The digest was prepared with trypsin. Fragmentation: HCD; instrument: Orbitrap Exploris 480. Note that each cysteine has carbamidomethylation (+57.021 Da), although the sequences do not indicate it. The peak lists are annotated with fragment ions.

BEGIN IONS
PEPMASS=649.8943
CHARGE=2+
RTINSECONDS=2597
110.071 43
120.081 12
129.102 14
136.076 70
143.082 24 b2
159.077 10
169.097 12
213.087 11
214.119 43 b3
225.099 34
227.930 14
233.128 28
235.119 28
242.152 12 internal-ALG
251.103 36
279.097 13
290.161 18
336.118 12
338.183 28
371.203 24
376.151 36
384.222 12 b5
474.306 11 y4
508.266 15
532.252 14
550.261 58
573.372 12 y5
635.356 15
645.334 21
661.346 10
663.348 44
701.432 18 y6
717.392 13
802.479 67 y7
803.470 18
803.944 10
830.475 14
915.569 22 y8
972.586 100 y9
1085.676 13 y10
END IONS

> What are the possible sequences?
AAALGITQVVISR - high
Likely also present: HSLPDLPYDYGALEPHINAQIM(ox)QLHHSK (5+), giving 225.099 (b2) | 338.183 (b3) | 371.203 (y3) | 508.266 (y4) | 550.261 (b5) | 663.348 (b6)